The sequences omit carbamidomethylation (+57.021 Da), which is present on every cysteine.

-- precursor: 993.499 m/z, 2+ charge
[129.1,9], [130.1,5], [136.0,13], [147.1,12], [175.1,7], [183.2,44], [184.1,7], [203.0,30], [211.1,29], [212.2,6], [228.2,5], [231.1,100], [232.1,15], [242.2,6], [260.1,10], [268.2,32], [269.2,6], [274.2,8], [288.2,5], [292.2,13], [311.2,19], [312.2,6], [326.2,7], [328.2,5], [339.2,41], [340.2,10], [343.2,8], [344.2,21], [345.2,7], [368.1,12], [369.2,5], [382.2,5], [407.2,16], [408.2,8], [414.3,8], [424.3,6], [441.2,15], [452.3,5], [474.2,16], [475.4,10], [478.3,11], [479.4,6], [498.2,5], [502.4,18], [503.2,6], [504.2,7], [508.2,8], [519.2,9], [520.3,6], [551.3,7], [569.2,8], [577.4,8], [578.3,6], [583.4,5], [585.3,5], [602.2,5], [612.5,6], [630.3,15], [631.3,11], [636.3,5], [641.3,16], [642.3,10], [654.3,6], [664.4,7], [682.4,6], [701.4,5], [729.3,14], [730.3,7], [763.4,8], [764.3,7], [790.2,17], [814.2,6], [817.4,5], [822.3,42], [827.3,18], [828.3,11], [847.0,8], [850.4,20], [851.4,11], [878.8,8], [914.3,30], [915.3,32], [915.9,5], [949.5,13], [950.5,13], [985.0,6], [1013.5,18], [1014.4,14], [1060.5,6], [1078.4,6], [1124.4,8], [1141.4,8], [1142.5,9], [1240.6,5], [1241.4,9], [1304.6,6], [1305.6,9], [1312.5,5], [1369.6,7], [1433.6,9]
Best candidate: TELPLGAYQVSGEYAM(+15.99)IK
Certainty: firm
PTMs: oxidation on M16 | Explained intensity: 37% | Bond coverage: 12 of 17 | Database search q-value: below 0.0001 | Residues the ladder does not order: T1-E2, L5-A7, Y8-Q9, G12-E13
Fragment assignments:
129.1,y1-18
136.0,imm. Y
147.1,y1
203.0,a2
231.1,b2
242.2,y2-18
260.1,y2
326.2,b3-18
344.2,b3
407.2,y3
441.2,b4
478.3,y4
583.4,a6
641.3,y5
654.3,a7
664.4,b7-18
682.4,b7
817.4,a8
822.3,y15^2
827.3,y7
828.3,y7 13C
914.3,y8
1013.5,y9
1014.4,y9 13C
1142.5,b11-17
1304.6,y11

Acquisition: The biological material was derived from Salmonella phage SPN3US. The digestion used trypsin. Data were collected on Orbitrap Fusion Lumos. Fragment m/z values are accurate only to about 0.5.